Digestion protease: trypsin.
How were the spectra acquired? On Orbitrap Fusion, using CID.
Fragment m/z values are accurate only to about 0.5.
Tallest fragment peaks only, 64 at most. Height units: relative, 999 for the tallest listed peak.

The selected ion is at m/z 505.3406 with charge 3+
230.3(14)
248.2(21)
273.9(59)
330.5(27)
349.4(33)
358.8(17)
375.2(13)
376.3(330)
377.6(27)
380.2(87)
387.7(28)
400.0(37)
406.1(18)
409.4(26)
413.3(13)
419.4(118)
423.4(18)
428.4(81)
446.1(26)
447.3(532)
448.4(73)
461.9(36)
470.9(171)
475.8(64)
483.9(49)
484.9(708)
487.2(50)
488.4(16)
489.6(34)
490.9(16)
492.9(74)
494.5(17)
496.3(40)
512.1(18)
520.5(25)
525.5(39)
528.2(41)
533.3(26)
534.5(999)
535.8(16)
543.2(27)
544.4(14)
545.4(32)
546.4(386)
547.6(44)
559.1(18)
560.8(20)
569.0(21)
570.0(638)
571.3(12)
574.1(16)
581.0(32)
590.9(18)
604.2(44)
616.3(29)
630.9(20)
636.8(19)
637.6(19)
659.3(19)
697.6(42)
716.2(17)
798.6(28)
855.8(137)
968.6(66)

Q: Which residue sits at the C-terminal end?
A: It is lysine (K).

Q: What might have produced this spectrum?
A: (+229.16)-LALK(+42.01)TGIVAK(+229.16)
How sure: 99%

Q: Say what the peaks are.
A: 534.5 b8++, 484.9 b7++, 570.0 b9++, 447.3 y2+, 546.4 y3+, 376.3 y1+, 419.4 b6-H2O++, 428.4 b6++, 448.4 y2+ 13C, 968.6 b7+, 547.6 y3+ 13C, 400.0 b5++, 798.6 b5+, 409.4 y6++

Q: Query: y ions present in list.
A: y1, y2, y3 and y6.